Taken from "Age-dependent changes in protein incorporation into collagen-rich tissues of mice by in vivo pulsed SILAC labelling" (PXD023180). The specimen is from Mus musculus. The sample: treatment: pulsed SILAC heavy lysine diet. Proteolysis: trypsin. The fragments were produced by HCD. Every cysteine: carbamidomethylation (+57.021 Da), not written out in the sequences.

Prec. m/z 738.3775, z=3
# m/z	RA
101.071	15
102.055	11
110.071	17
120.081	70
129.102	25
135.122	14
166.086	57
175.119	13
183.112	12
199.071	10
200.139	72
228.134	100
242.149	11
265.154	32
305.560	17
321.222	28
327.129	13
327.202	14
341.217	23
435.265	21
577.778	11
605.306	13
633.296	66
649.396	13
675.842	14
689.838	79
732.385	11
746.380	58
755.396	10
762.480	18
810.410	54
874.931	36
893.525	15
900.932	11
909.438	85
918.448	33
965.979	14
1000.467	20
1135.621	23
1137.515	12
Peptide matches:
1. SNIDRLEGDHQLLQESLVF, 99%
PTMs: none; Elemental formula: C96H153N27O33; Calculated mass: 2212.1124 Da; Error: -0.8 ppm; Explained intensity: 71%; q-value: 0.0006; Species: Mus musculus; Observed mass: 2212.111 Da; Order not shown by the fragments: S1-D9, H10-Q11
Annotation:
101.071  immonium Q
102.055  immonium E
110.071  immonium H
120.081  immonium F
166.086  y1
200.139  int(NI-CO)
228.134  int(NI)
242.149  int(QL)
265.154  y2
633.296  b11 2+
689.838  b12 2+
746.380  b13 2+
810.410  b14 2+
874.931  b15 2+
909.438  b16-H2O 2+
918.448  b16 2+
965.979  b17-H2O 2+
1000.467  b9